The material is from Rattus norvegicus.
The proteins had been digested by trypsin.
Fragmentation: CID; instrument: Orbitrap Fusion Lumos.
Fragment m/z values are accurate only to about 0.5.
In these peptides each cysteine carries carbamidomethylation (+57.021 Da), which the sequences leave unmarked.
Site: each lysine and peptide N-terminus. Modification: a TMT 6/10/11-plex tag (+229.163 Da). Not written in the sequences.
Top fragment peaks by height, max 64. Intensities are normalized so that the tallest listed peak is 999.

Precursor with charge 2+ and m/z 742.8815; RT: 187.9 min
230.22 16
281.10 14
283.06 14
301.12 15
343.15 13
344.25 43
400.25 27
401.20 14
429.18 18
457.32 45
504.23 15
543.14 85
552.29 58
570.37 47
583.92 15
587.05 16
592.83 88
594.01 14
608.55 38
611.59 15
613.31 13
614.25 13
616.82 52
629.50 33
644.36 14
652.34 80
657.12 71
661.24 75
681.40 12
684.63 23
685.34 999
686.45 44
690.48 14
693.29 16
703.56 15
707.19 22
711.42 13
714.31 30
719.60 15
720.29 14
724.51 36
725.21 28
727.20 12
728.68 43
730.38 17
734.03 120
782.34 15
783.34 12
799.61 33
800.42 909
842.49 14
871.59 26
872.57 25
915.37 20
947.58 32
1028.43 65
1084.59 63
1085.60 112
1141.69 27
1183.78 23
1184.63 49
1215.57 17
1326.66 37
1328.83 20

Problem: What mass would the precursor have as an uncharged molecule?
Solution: Evaluating 2 × (m/z − 1.00728) gives 1483.748 Da.

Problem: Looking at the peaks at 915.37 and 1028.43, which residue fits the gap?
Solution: The spacing comes out at 113.06. That corresponds to leucine or isoleucine (L/I), residue mass 113.08.

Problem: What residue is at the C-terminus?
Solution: Y, that is, tyrosine.

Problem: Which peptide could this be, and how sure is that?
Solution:
1. NILDDFREAY (prob. 99%)

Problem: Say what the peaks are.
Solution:
- b1+, 344.25
- b2+, 457.32
- b3+, 570.37
- b8++, 616.82
- b9++, 652.34
- y5+, 685.34
- y5+ isotope, 686.45
- precursor-H2O++, 734.03
- y6+ or b5+, 800.42
- y7+, 915.37
- b6+, 947.58
- y8+, 1028.43
- b7-H2O+, 1085.60
- y9+, 1141.69

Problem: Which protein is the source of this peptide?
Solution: dolichyl-diphosphooligosaccharide--protein glycotransferase (Stt3b, A0ABK0L9F4), residues 577 to 586.

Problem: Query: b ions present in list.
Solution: b1, b2, b3, b6, b8 and b9.

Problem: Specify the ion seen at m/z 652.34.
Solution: The ion b9++ gives the peak at m/z 652.34; it corresponds to the first 9 residues (NILDDFREA), charge 2+.

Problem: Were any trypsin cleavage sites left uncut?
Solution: No cut occurred after R7, so the count is 1.